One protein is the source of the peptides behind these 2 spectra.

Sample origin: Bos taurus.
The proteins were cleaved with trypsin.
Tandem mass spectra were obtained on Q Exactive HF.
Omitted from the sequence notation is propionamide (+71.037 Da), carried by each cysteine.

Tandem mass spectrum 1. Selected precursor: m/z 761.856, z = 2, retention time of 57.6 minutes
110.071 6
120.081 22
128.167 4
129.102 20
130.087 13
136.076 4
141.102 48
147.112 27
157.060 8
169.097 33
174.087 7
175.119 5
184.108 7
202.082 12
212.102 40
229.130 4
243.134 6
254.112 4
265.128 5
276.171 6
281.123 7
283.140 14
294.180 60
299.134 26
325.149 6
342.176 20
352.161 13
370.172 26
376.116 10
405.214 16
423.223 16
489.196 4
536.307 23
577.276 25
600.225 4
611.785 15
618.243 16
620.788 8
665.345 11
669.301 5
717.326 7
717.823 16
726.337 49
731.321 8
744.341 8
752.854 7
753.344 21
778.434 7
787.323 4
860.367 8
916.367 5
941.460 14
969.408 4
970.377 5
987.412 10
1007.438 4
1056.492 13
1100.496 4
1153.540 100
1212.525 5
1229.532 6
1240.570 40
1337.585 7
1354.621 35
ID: APNSPDM[+31.9898]LEIEFK - strong
Matched peaks: y1 (147.112), y2 (294.180), y3 (423.223), y4 (536.307), y5 (665.345), y6 (778.434), y7 (941.460), y8 (1056.492), y9 (1153.540), y9^2 (577.276), y10 (1240.570), y10^2 (620.788), y11 (1354.621), y12^2 (726.337), b2 (169.097), b3 (283.140), b4 (370.172), b9 (987.412), b10 (1100.496), b11 (1229.532), y1-18 (129.102), y1-17 (130.087), y2-18 (276.171), y3-18 (405.214), y10-18^2 (611.785), y11-17 (1337.585), y11-17^2 (669.301), y12-18^2 (717.326), y12-17^2 (717.823), b3-18 (265.128), b4-18 (352.161), b9-18 (969.408), b9-17 (970.377), a2 (141.102), a4 (342.176), precursor-18^2 (752.854), precursor-17^2 (753.344), int NS-28 (174.087), int PN-28 (184.108), int NS (202.082), int PN (212.102), int LE (243.134), int PNS-18 (281.123), int PNS (299.134), int PDM[+31.9898] (376.116), int PDM[+31.9898]LE (618.243), immonium F (120.081)

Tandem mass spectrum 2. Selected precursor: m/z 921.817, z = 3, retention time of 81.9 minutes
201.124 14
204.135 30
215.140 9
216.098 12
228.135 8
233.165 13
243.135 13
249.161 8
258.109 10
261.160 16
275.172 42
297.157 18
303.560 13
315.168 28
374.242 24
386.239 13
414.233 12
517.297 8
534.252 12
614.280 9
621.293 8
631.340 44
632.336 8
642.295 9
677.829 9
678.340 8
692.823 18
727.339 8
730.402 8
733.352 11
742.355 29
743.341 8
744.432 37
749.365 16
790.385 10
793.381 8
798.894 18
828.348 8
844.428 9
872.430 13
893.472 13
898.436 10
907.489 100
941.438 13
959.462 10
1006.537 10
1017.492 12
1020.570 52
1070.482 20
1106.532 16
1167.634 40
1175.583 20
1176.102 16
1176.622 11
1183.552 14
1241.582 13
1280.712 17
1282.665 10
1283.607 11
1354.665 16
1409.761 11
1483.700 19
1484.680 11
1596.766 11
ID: VTNVGDGTTHSTALELFLYLNE[+14.0157]VAGK - strong
Matched peaks: y2 (204.135), y3 (275.172), y4 (374.242), y5 (517.297), y6 (631.340), y7 (744.432), y8 (907.489), y9 (1020.570), y10 (1167.634), y11 (1280.712), y12 (1409.761), y22^2 (1175.583), b2 (201.124), b3 (315.168), b4 (414.233), b13 (1241.582), b13^2 (621.293), b14 (1354.665), b14^2 (677.829), b15 (1483.700), b15^2 (742.355), b16 (1596.766), b16^2 (798.894), b17^2 (872.430), b3-18 (297.157), b8-17 (727.339), b15-18^2 (733.352), b16-17^2 (790.385), a4 (386.239), int LE-28 (215.140), int TN (216.098), int LN (228.135), int LF-28 (233.165), int LE (243.135), int NE[+14.0157] (258.109), int LF (261.160), int YLNE[+14.0157] (534.252)

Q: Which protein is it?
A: Argininosuccinate synthase (ASS1, P14568).

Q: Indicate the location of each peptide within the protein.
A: APNSPDMLEIEFK (216-228), VTNVGDGTTHSTALELFLYLNEVAGK (235-260).

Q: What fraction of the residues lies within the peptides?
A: 39/412 residues (9%).